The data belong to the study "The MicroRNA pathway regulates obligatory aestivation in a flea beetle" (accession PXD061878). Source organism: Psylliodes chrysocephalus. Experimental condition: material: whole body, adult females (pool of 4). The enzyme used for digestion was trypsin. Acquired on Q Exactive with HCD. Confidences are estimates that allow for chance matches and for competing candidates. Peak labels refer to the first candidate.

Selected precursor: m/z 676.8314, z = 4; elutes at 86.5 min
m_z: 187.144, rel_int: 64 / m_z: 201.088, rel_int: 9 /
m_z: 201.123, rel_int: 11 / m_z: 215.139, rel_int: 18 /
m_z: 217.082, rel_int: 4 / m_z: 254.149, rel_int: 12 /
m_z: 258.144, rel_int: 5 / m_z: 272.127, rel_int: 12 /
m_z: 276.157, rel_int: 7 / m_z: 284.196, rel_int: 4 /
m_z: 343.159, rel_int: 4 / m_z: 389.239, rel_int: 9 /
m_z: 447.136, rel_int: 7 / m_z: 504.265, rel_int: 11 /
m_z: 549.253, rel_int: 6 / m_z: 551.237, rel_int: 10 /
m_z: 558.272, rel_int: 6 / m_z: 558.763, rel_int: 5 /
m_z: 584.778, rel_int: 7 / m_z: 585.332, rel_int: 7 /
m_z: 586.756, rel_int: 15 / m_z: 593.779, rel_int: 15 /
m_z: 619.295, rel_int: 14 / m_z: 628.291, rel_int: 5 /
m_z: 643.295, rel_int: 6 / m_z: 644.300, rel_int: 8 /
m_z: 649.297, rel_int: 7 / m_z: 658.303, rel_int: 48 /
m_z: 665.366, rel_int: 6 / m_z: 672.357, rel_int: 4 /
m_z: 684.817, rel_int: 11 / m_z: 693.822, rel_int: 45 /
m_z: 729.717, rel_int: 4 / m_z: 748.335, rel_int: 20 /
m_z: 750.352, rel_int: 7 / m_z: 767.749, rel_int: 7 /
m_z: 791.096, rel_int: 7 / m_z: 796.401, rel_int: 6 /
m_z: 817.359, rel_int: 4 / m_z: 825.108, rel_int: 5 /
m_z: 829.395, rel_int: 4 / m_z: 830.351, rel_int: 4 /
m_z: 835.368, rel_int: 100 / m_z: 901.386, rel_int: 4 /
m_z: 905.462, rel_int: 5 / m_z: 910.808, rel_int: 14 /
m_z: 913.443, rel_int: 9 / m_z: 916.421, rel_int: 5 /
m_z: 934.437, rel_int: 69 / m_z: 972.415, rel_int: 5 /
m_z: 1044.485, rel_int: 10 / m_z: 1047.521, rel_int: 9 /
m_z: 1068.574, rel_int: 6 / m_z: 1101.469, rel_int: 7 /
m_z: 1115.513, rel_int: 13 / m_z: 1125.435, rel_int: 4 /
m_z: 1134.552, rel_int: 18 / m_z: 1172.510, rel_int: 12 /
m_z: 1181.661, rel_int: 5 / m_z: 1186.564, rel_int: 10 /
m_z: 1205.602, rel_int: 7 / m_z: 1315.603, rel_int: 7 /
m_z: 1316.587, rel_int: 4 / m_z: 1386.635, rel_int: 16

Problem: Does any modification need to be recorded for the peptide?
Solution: The answer is no.

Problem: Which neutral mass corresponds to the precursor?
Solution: 2703.296 Da, calculated as (m/z − 1.00728) × 4.

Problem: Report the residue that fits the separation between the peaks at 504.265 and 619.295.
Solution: It works out to 115.030, which fits aspartate (D) (residue mass 115.027).

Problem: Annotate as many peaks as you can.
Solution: y2 +EK at 276.157, y3 +L at 389.239, y4 +D at 504.265, y5 +D at 619.295, y6 +E at 748.335, y7 +S at 835.368, y8 +V at 934.437, y9 +L at 1047.521, y10 +S at 1134.552, y11 +A at 1205.602, b2 +TI at 215.139, b8 at 913.443, b9 +M at 1044.485, b10 +A at 1115.513, b10++ at 558.272, b11 +A at 1186.564, b11++ at 593.779, b12 +E at 1315.603, b12++ at 658.303, b13 +A at 1386.635, b13++ at 693.822, b14++ +L at 750.352, b16++ +AS at 829.395, y2-H2O at 258.144, y7-H2O at 817.359, y8-H2O at 916.421, b3-H2O at 254.149, b10-H2O++ at 549.253, b11-H2O++ at 584.778, b12-H2O++ at 649.297, b13-H2O++ at 684.817, a2 at 187.144, AE internal at 201.088, SL internal at 201.123, SE internal at 217.082, AAEA internal at 343.159, SEDD internal at 447.136

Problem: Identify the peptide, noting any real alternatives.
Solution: TIGEDHFLMAAEALASLVSEDDLEK
Match probability: 99%